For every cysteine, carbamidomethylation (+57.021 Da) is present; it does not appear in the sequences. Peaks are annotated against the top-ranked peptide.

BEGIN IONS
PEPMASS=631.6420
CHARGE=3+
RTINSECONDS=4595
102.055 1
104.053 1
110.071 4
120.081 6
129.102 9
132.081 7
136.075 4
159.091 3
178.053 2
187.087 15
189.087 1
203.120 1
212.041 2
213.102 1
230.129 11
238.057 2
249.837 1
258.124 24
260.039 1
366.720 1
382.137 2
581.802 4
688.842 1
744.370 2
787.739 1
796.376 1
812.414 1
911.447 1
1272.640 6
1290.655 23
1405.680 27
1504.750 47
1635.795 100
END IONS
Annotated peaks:
581.802 → y9++
1290.655 → y10 +Q
1405.680 → y11 +D
1504.750 → y12 +V
1635.795 → y13 +M
911.447 → y14++ +W
258.124 → b2 +AW
1272.640 → y10-H2O
744.370 → y12-NH3++
230.129 → a2
102.055 → immonium E
104.053 → immonium M
159.091 → immonium W
Candidates, best first:
* AWMVDQTELCRLRSQ [0.90]
PTMs: only the fixed ones
Mass error: +0.5 ppm
Intensity explained: 80%
Bond coverage: 6 of 14
Stretches of unproven order: T7-Q15

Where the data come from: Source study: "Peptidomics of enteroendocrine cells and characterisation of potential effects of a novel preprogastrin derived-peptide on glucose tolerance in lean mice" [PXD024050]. Sample organism: Mus musculus. Keep in mind that nobody digested this sample with a protease before measuring it. Mass spectrometer used: Q Exactive.